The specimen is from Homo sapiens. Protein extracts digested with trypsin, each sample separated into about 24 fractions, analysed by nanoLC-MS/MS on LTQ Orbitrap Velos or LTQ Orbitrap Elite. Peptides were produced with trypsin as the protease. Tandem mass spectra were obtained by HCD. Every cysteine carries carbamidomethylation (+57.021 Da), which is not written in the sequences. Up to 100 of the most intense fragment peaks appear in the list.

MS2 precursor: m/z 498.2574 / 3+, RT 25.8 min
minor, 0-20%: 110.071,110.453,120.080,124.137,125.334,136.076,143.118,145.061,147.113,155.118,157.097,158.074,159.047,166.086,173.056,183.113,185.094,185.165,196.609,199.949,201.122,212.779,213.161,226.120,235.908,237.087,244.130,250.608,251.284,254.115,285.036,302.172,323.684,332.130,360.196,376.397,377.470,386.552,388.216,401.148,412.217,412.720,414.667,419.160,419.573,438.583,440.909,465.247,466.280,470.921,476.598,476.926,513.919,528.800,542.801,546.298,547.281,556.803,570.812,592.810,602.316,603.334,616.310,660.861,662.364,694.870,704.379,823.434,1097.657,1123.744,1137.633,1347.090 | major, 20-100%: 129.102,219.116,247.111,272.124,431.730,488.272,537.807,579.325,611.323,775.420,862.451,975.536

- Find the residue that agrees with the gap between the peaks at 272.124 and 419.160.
  A residue mass of 147.035, that of methionine (M) with oxidation, matches the observed gap of 147.036.

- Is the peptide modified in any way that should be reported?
  Yes; oxidation on M4.

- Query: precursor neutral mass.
  Using (m/z − 1.00728) × 3, the mass is 1491.750 Da.

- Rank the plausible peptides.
  DGVM[+15.9949]VLSATHRYK, probability 99%

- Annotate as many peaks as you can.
  611.323: y10^2
862.451: y7
488.272: y8^2
537.807: y9^2
219.116: internal-VM[+15.9949]-CO
579.325: y10-CH4SO^2
975.536: y8
431.730: y7^2
247.111: internal-VM[+15.9949]
272.124: b3
129.102: y1-H2O
775.420: y6
173.056: b2
704.379: y5
603.334: y4
136.076: immonium Y
145.061: a2
476.926: precursor-CH4SO^3
419.160: b4
440.909: y11^3
244.130: a3
466.280: y3
147.113: y1
360.196: internal-M[+15.9949]VL
185.165: internal-VL-CO
183.113: internal-LS-H2O
401.148: b4-H2O
157.097: internal-GV
213.161: internal-VL
528.800: y9-H2O^2
110.071: immonium H
602.316: y10-H2O^2
660.861: y11^2
201.122: internal-LS
388.216: y6^2
302.172: y4^2
254.115: b3-H2O